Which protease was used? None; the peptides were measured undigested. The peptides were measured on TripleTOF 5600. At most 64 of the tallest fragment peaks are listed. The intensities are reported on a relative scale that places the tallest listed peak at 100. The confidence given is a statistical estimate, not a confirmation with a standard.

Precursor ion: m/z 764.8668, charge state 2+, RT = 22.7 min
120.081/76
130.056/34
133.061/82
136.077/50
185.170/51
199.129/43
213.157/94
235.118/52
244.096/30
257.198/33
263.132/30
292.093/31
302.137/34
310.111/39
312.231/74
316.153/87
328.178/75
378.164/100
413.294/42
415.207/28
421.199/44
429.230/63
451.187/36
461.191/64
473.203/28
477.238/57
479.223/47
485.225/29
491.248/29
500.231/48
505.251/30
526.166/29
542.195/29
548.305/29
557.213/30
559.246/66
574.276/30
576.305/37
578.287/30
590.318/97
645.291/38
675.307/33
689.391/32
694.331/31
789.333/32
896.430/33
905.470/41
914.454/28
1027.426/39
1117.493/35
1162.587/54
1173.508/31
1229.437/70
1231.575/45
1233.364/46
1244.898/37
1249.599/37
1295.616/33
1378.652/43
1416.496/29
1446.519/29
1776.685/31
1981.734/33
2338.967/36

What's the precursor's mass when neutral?
M = (m/z − 1.00728) × 2 = 1527.719 Da.

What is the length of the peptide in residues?
It has 13 residues.

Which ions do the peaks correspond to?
{"133.061": "y1", "213.157": "b2", "312.231": "b3", "590.318": "b5", "689.391": "b6", "905.470": "b8", "1162.587": "b10", "1249.599": "b11", "1231.575": "b11-H2O", "1378.652": "b12-H2O", "185.170": "a2", "316.153": "int DVT", "378.164": "int VYD", "477.238": "int VVYD", "479.223": "int YDVT", "120.081": "imm(F)", "136.077": "imm(Y)"}

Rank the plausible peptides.
IVVYDVTDQESFN 99%

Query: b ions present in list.
b2, b3, b5, b6, b8, b10 and b11.

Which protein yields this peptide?
Ras-related protein Rab-1A (RAB1A, P62820), residues 88 to 100.

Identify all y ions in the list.
y1.

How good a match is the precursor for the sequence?
m/z (calc) = 764.8619; error = +6.4 ppm.